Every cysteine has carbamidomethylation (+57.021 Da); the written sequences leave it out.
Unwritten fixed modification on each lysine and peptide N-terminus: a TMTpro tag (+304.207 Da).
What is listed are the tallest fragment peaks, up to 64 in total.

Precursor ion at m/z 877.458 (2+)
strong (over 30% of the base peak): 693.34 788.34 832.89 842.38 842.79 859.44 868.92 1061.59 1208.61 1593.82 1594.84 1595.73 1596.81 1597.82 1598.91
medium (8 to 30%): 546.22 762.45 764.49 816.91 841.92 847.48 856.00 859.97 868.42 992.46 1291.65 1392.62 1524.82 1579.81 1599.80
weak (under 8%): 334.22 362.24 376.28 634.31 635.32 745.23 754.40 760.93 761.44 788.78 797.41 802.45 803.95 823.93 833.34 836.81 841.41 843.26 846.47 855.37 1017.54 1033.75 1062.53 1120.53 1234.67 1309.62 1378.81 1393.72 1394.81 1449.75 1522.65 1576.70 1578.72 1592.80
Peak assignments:
  546.22 y(4)
  693.34 y(5)
  992.46 y(7)
  1120.53 y(8)
  1234.67 y(9)
  1291.65 y(10)
  1392.62 y(11)
  362.24 b(1)
  634.31 b(4)
  762.45 b(5)
  1061.59 b(7)
  1208.61 b(8)
  1394.81 b(9)
  1522.65 b(10)
  1579.81 b(11)
  334.22 a(1)
  847.48 a(6)
  868.92 parent-H2O++
  1062.53 b(7) 13C
  1393.72 y(11) 13C
Best hit: GTGNQLWFWQGR, 99%
Modified residues: only the fixed ones
Formula: C75[13C]7H117N21[15N]2O20
Calculated monoisotopic mass: 1752.9021 Da
Explained intensity: 25%
Bonds covered: 10 of 11
From protein: Ricin B lectin domain-containing protein (KY5_6830, A0A291QJV3)

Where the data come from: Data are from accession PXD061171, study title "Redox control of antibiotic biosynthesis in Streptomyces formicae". The sample analysed here came from Streptomyces formicae. Sample details: material: whole-cell biomass; medium: SFM agar; time: 5 days growth. The digesting enzyme was trypsin. For these measurements the instrument was Orbitrap Eclipse and fragmentation was done by CID. Low-resolution MS/MS; allow 0.5 m/z on fragment masses.